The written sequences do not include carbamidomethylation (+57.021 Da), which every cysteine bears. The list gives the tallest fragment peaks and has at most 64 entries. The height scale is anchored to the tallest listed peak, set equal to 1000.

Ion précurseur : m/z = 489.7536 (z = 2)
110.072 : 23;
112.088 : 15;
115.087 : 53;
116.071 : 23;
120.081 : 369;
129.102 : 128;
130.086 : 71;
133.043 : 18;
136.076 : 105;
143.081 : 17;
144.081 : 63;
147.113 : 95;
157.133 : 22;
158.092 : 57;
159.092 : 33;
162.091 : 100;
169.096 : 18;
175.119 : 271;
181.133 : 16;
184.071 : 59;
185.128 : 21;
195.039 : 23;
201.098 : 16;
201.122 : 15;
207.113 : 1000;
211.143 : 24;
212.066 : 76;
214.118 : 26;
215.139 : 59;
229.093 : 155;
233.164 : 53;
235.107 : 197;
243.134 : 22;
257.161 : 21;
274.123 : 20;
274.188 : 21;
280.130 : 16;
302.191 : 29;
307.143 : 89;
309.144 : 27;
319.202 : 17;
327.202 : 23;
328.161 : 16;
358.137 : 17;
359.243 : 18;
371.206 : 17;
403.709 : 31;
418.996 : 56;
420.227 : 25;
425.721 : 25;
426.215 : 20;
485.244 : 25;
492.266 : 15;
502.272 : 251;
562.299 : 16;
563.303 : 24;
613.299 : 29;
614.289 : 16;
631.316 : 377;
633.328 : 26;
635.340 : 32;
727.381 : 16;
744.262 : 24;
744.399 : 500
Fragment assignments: 207.113 a2; 744.399 y6; 631.316 y5; 120.081 Imm-F; 175.119 y1; 502.272 y4; 235.107 b2; 229.093 internal-NN; 215.139 internal-LE-CO; 158.092 y1-NH3; 613.299 y5-H2O; 214.118 internal-NV; 485.244 y4-NH3; 243.134 internal-LE; 257.161 y2-NH3; 274.188 y2; 371.206 y3-NH3; 358.137 internal-ENN; 614.289 y5-NH3; 201.098 internal-NN-CO; 328.161 internal-NNV; 112.088 Imm-R-NH3
Proposed sequence: SFLENNVR, 0.99
Chemical formula: C42H67N13O14 | Calculated mass: 977.4930 Da | Error: -0.4 ppm | Matched intensity: 68% | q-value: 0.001

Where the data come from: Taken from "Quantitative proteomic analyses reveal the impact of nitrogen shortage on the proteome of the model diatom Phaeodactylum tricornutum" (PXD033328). The sample analysed here came from Phaeodactylum tricornutum. Experimental condition: strain: Pt1 CCMP2561; material: cells; time: 7 days. The peptides result from digestion with trypsin. Which instrument and fragmentation? Q Exactive HF and HCD.